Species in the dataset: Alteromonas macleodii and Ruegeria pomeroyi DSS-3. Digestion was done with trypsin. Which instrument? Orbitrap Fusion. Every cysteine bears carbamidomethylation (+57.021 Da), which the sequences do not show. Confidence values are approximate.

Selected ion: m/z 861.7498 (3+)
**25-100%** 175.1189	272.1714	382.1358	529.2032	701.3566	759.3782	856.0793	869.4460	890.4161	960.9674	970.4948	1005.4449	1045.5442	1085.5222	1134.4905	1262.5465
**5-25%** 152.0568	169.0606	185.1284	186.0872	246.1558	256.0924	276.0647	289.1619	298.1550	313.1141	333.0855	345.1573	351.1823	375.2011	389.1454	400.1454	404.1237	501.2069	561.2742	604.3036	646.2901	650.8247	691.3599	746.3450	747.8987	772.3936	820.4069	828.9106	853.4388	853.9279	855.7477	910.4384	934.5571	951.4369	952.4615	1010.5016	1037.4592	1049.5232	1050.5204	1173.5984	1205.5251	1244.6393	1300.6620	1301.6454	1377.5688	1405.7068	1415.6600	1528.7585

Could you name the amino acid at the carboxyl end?
Residue: arginine (R).

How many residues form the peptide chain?
It contains 25 residues.

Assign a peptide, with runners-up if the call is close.
QGSGSFVTYQLDSKDTPAPGSVGER
Estimated confidence: 99%

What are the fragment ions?
169.0606: b(2)-NH3
175.1189: y(1)
186.0872: b(2)
256.0924: b(3)-NH3
313.1141: b(4)-NH3
351.1823: y(7)²⁺
400.1454: b(5)-NH3
604.3036: y(6)
650.8247: y(13)²⁺
701.3566: y(7)
746.3450: b(8)-H2O
772.3936: y(8)
828.9106: y(16)²⁺
855.7477: prec-H2O³⁺
856.0793: prec-NH3³⁺
869.4460: y(9)
910.4384: y(17)²⁺
952.4615: y(18)-NH3²⁺
960.9674: y(18)²⁺
970.4948: y(10)
1010.5016: y(19)²⁺
1037.4592: b(10)-H2O
1085.5222: y(11)
1528.7585: y(15)
Probably co-isolated: LACDGAEDMPTWEAR [z=2] - b(2) 185.1284, y(2) 246.1558, b(3) 345.1573, y(3) 375.2011, y(4) 561.2742, y(6) 759.3782, y(7) 890.4161, y(8) 1005.4449, y(9) 1134.4905, y(10) 1205.5251, y(11) 1262.5465, y(12) 1377.5688